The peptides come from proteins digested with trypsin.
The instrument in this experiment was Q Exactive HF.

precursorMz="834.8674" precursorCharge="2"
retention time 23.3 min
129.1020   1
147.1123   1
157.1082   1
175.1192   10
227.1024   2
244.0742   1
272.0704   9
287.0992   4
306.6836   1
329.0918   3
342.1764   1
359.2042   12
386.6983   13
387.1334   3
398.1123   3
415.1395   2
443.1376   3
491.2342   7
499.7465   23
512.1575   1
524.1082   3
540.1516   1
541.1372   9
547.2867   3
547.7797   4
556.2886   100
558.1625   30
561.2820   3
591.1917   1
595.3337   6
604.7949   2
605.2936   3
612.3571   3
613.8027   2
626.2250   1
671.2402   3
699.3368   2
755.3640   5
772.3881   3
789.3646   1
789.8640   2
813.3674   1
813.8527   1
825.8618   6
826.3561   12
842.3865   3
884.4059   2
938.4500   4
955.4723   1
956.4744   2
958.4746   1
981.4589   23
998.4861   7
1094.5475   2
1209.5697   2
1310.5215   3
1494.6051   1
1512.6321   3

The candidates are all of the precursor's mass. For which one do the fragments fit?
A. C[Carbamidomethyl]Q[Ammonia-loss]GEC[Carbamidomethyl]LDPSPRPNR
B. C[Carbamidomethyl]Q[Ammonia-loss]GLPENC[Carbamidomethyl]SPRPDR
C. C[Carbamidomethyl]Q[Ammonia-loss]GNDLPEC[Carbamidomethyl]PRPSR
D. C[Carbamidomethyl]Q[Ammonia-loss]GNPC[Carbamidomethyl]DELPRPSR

Selected: C, C[Carbamidomethyl]Q[Ammonia-loss]GNDLPEC[Carbamidomethyl]PRPSR.

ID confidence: 90%
Annotation:
157.1082  y1-18
175.1192  y1
227.1024  int. PE
244.0742  a2
272.0704  b2
287.0992  int. GND
329.0918  b3
342.1764  y3-17
359.2042  y3
387.1334  int. PEC[Carbamidomethyl]
415.1395  a4
443.1376  b4
491.2342  y8-17(2+)
499.7465  y8(2+)
540.1516  b5-18
541.1372  b5-17
547.2867  y9-18(2+)
547.7797  y9-17(2+)
556.2886  y9(2+)
558.1625  b5
595.3337  y5-17
604.7949  y10-18(2+)
605.2936  y10-17(2+)
612.3571  y5
613.8027  y10(2+)
671.2402  b6
699.3368  y12(2+)
755.3640  y6-17
772.3881  y6
825.8618  precursor-18(2+)
826.3561  precursor-17(2+)
884.4059  y7-17
981.4589  y8-17
998.4861  y8
1094.5475  y9-17
1209.5697  y10-17
1310.5215  b11
1494.6051  b13